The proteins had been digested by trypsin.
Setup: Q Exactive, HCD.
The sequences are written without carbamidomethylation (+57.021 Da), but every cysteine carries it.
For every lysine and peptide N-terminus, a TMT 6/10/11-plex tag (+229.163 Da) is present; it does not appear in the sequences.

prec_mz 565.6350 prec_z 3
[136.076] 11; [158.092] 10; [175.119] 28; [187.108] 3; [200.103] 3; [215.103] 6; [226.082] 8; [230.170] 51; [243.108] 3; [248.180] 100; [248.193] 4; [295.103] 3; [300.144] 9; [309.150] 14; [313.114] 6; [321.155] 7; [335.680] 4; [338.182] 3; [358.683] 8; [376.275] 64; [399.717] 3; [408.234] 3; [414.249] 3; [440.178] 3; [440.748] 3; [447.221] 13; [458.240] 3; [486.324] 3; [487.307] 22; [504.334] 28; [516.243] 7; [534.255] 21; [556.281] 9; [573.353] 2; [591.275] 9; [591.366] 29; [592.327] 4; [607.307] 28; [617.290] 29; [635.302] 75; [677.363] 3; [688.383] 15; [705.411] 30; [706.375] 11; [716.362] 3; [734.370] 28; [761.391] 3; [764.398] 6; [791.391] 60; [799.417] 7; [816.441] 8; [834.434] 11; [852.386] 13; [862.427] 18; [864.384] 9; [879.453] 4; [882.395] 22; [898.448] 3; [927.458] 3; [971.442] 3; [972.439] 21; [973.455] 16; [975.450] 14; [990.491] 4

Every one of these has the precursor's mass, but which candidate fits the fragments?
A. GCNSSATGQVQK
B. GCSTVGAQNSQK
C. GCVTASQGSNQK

The peptide is GCSTVGAQNSQK (B). Match counts for b and y ions: 3 for A, 11 for B and 5 for C.

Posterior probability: 99%
Explained peaks: 635.30 is b4, 376.28 is y1, 791.39 is b6, 230.17 is tag ion, 705.41 is y4, 591.37 is y3, 617.29 is b4-H2O, 504.33 is y2, 734.37 is b5, 607.31 is a4, 487.31 is y2-NH3, 534.26 is b3, 862.43 is b7, 973.46 is b8-NH3, 688.38 is y4-NH3, 447.22 is b2, 706.38 is a5, 834.43 is a7, 816.44 is y5-NH3, 516.24 is b3-H2O, 990.49 is b8, 200.10 is AQ internal, 408.23 is y5-H2O++, 243.11 is QN internal, 716.36 is b5-H2O, 486.32 is y2-H2O, 573.35 is y3-H2O